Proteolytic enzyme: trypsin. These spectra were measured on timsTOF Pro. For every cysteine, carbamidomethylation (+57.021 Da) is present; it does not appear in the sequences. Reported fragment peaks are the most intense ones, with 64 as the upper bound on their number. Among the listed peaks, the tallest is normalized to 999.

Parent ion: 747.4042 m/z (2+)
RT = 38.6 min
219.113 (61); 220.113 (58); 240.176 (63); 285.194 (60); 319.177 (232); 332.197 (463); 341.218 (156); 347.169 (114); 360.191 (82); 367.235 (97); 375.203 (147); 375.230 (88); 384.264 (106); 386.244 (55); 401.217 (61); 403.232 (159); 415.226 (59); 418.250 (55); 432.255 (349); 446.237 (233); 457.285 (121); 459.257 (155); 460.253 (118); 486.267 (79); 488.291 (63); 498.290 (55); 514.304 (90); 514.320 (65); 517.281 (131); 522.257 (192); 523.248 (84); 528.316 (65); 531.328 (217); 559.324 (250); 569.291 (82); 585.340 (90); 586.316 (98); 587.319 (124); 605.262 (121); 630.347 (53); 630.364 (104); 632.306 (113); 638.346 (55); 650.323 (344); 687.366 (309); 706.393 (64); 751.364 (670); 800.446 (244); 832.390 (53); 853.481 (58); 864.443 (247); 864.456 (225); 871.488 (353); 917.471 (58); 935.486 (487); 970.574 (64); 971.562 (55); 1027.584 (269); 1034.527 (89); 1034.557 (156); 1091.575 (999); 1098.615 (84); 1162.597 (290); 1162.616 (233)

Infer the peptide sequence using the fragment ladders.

The uncharged mass of the precursor at m/z 747.4042 (2+) is 1492.794 Da.

Starting from water plus a proton (19.018), the y series reads from the C-terminus:
y(n) 375.230: +356.212 = a stretch that the mass alone does not identify
y(n) 522.257: +147.027 = M(+15.99)
y(n) 650.323: +128.066 = Q
y(n) 751.364: +101.041 = T
y(n) 864.443: +113.079 = L/I
y(n) 935.486: +71.043 = A
y(n) 1034.557: +99.071 = V
y(n) 1091.575: +57.018 = G
y(n) 1162.616: +71.041 = A
Whole peptide (MH+) minus the last y ion: 331.19 = a stretch that the mass alone does not identify

b ladder as read from the N-terminus, with a proton (1.007) as the base:
b2 219.113: +218.106 = a gap (could be A + F, in either order)
b3 332.197: +113.084 = L/I
b4 403.232: +71.035 = A
b5 460.253: +57.021 = G
b6 559.324: +99.071 = V
b7 630.364: +71.040 = A

That gives <gap 218.106>LAGVALTQM[+15.9949]<gap 356.212>; these steps do not settle the rest. I and L are not distinguished.

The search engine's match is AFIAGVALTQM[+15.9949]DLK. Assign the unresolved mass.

218.106 = AF (calculated 218.106)
356.212 = DLK (calculated 356.206)
The whole peptide comes to 1492.796 Da, against 1492.794 measured.

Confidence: 0.99
Identified fragments:
mz,ion
219.113,b2
332.197,b3
341.218,int IAGV
375.230,y3
403.232,b4
460.253,b5
522.257,y4
531.328,a6
559.324,b6
586.316,y5-CH4SO
630.364,b7
632.306,y5-H2O
638.346,y12^2
650.323,y5
687.366,y6-CH4SO
751.364,y6
800.446,y7-CH4SO
864.443,y7
871.488,y8-CH4SO
917.471,y8-H2O
935.486,y8
1027.584,y10-CH4SO
1034.557,y9
1091.575,y10
1098.615,y11-CH4SO
1162.616,y11